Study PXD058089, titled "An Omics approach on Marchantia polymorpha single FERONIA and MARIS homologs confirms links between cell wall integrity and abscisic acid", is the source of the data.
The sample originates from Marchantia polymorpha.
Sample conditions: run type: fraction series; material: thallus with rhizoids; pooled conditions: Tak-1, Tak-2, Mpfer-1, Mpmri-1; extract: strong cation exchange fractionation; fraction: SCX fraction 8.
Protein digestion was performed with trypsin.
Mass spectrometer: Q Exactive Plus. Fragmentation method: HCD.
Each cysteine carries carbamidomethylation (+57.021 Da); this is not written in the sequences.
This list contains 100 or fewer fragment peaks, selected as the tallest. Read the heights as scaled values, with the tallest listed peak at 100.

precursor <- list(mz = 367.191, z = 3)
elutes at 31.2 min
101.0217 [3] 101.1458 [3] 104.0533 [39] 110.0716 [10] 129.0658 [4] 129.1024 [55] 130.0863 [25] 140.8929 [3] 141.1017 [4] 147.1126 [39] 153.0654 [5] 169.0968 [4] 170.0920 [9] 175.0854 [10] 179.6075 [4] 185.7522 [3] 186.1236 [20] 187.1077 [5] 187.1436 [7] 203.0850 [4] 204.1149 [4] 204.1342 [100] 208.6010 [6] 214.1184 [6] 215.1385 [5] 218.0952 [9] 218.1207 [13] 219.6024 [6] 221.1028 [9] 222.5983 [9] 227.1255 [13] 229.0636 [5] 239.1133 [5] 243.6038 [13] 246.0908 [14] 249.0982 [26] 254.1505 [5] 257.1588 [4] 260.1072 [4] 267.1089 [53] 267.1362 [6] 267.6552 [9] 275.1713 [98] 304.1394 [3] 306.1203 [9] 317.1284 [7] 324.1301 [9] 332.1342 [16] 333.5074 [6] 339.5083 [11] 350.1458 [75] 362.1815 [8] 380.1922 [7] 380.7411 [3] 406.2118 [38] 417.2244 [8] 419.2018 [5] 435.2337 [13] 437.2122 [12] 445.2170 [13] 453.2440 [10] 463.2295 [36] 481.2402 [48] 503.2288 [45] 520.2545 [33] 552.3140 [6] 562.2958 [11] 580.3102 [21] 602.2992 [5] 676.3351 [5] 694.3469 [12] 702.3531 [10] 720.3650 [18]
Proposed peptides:
1) EHTLVNMAGK - near certain
Modifications: none | Formula: C46H78N14O15S | Share of listed intensity explained: 75% | Bond coverage: 7 of 9 | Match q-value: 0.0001 | Order not shown by the fragments: E1-H2, T3-L4
Identified fragments:
204.1342 → y2
275.1713 → y3
350.1458 → b3-H2O
129.1024 → y1-H2O
267.1089 → b2
481.2402 → b4
503.2288 → y5-NH3
104.0533 → imm M
147.1126 → y1
406.2118 → y4
463.2295 → b4-H2O
520.2545 → y5
249.0982 → b2-H2O
130.0863 → y1-NH3
580.3102 → b5
186.1236 → y2-H2O
246.0908 → internal NM
694.3469 → b6
562.2958 → b5-H2O
453.2440 → a4
110.0716 → imm H
218.0952 → internal NM-CO
187.1436 → internal TL-CO
317.1284 → internal NMA
214.1184 → internal VN
552.3140 → a5
676.3351 → b6-H2O
187.1077 → y2-NH3
215.1385 → internal TL
602.2992 → y6-NH3
239.1133 → a2
129.0658 → internal AG
260.1072 → internal MAG
257.1588 → y3-H2O
203.0850 → internal MA